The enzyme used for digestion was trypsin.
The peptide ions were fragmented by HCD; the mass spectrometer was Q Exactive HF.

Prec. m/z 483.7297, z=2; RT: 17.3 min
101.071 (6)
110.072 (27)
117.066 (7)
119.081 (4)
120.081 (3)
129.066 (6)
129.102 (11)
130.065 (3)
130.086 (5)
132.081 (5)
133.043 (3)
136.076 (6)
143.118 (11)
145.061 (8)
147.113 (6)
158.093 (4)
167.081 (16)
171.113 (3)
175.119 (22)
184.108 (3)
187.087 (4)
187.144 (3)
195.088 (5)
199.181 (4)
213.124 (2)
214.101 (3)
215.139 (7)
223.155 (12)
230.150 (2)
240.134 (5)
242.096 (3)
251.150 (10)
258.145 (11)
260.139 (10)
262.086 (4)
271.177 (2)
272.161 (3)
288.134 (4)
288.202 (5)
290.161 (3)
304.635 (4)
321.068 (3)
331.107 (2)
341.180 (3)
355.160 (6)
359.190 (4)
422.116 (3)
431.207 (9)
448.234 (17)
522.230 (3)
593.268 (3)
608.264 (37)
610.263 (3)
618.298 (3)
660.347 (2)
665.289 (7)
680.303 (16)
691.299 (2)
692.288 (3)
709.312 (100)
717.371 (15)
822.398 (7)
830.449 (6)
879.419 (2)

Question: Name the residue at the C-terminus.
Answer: Arginine, i.e. R.

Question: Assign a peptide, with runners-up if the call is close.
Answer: SGITC[+57.0215]C[+57.0215]LR (near certain, 99%)

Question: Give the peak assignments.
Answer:
y1 175.119
y2 288.202
y3 448.234
y4 608.264
y4++ 304.635
y5 709.312
y5++ 355.160
y6 822.398
y7 879.419
b2 145.061
b3 258.145
b4 359.190
y1-NH3 158.093
y2-NH3 271.177
y3-NH3 431.207
y5-H2O 691.299
y5-NH3 692.288
b3-H2O 240.134
b4-H2O 341.180
a2 117.066
a3 230.150
internal GI-CO 143.118
internal GI 171.113
internal IT-CO 187.144
internal IT 215.139
internal TC[+57.0215] 262.086
internal GIT 272.161
internal C[+57.0215]C[+57.0215] 321.068
internal TC[+57.0215]C[+57.0215] 422.116
Imm-C(cam) 133.043

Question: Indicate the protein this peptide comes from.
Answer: Tubulin beta-1/beta-2 chain (TUBB1, P04690), residues 234 to 241.

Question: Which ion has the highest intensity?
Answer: m/z 709.312 is assigned as y5, that is, the last 5 residues (TCCLR), charge 1+.